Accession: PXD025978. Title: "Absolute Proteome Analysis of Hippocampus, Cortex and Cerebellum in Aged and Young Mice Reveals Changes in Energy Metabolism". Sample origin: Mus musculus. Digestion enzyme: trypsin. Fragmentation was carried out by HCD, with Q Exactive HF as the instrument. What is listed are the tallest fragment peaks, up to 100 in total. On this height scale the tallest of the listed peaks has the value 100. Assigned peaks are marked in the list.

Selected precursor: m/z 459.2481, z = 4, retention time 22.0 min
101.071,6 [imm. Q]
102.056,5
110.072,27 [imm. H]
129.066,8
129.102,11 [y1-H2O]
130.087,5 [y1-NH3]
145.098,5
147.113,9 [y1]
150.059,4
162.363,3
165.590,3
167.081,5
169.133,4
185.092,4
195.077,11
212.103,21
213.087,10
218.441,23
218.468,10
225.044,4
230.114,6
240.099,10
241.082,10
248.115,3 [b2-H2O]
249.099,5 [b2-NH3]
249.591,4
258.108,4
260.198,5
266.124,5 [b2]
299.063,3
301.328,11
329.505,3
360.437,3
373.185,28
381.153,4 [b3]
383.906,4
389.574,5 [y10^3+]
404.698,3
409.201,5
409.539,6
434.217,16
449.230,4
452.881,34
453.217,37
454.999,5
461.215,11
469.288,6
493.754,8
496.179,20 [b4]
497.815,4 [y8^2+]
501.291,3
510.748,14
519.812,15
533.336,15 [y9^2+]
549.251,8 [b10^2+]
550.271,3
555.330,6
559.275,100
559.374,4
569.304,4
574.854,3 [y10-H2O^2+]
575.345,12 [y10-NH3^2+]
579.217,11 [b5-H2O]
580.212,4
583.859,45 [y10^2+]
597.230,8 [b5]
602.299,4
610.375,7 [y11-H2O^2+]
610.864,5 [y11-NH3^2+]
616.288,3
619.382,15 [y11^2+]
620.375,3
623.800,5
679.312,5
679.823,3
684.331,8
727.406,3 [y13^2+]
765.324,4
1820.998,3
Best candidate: HQDDTATATRHLRIAK 0.99
Elemental formula: C76H128N28O25
Monoisotopic mass: 1832.9605 Da
Error: +1.5 ppm
Explained intensity: 30%
Bond coverage: 9 of 15
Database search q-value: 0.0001
Protein: Coiled-coil and C2 domain-containing protein 1A (Cc2d1a, Q8K1A6)
Species: Mus musculus